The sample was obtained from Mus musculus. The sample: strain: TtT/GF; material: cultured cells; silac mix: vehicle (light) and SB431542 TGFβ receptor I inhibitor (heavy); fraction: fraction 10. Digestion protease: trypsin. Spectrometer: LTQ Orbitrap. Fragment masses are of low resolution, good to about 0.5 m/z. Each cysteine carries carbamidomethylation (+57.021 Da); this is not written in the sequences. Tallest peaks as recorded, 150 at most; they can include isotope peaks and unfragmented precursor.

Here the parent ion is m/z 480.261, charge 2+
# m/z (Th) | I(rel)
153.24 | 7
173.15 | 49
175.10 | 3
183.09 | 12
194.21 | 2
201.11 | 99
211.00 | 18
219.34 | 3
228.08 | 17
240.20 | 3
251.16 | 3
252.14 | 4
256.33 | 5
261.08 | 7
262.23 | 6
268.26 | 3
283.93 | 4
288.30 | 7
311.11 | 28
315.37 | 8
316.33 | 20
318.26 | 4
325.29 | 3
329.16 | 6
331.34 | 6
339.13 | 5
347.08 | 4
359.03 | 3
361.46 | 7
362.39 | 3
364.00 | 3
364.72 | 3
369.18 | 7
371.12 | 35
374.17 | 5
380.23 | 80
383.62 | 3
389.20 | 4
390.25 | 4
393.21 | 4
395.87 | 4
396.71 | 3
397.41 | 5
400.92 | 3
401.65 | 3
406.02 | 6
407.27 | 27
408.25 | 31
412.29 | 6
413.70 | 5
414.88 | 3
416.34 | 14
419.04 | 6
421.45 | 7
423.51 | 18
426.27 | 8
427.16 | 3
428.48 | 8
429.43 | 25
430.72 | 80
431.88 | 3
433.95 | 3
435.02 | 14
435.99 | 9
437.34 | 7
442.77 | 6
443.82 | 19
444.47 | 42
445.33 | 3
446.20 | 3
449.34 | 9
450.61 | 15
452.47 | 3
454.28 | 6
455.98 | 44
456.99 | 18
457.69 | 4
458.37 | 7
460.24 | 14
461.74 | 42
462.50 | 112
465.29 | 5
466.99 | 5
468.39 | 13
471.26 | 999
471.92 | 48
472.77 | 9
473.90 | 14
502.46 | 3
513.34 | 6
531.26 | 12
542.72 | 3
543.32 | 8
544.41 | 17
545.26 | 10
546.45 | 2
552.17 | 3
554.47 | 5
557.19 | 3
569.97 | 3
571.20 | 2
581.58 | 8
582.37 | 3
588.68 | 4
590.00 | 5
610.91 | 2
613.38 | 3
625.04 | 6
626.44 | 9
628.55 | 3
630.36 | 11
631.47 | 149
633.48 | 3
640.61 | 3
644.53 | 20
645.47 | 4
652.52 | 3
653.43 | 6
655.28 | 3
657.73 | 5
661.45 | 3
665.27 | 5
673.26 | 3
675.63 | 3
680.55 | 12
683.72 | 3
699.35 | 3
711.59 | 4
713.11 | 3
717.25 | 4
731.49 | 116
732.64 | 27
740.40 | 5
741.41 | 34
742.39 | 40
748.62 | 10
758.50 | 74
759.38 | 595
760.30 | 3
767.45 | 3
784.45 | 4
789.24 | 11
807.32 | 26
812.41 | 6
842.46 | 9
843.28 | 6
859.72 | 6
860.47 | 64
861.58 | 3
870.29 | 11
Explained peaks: 429.43 (y3 +LYK[Label:13C(6)]), 631.47 (y5 +SD), 759.38 (y6 +Q), 380.23 (y6++), 860.47 (y7 +T), 430.72 (y7++), 201.11 (b2 +VT), 644.53 (b6), 807.32 (b7 +Y), 741.41 (y6-H2O), 742.39 (y6-NH3), 311.11 (b3-H2O), 173.15 (a2), 471.26 (prec-H2O++), 645.47 (b6 isotope), 760.30 (y6 isotope), 861.58 (y7 isotope)
Interpretation: VTQSDLYK[Label:13C(6)]
Confidence in the match: 99%
Formula: C36[13C]6H68N10O15
Calculated mass: 958.5067 Da
Bond coverage: 6 of 7
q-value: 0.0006
Observed mass: 958.507 Da
Residues whose order the peaks leave open: S4-D5